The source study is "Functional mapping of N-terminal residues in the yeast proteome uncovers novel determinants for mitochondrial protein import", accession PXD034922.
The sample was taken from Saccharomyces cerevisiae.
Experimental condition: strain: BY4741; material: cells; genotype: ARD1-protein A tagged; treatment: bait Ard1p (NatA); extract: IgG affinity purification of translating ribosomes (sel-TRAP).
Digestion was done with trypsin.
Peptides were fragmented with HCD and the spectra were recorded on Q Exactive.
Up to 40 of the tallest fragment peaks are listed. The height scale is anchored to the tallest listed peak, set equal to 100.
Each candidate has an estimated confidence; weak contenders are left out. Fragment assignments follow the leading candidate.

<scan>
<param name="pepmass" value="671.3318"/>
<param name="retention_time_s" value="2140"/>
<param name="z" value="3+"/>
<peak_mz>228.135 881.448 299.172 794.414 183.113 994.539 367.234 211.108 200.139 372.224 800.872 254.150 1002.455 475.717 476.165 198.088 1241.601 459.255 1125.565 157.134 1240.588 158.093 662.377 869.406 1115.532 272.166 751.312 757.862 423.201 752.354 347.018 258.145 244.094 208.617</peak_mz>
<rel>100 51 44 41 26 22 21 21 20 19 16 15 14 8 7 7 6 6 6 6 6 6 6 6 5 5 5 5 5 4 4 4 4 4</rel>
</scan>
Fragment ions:
y3 +PQK	372.224
y4 +S	459.255
y7 +PTH	794.414
y8 +S	881.448
y9 +L	994.539
y10 +M	1125.565
y11 +D	1240.588
y15^2+	800.872
b2 +LN	228.135
b3 +A	299.172
b17^2+	869.406
y2-17	258.145
b2-17	211.108
a2	200.139
internal SPTH	423.201
y11 13C	1241.601
Call: LNALSSDADMLSPTHSPQK (high, 99%)
Mods: none
Formula: C84H138N24O31S
Monoisotopic mass: 2010.9681 Da
Taxon: Saccharomyces cerevisiae
Order not fixed by the main ion series: L1-N2, S5-A8, P13-H15, Q18-K19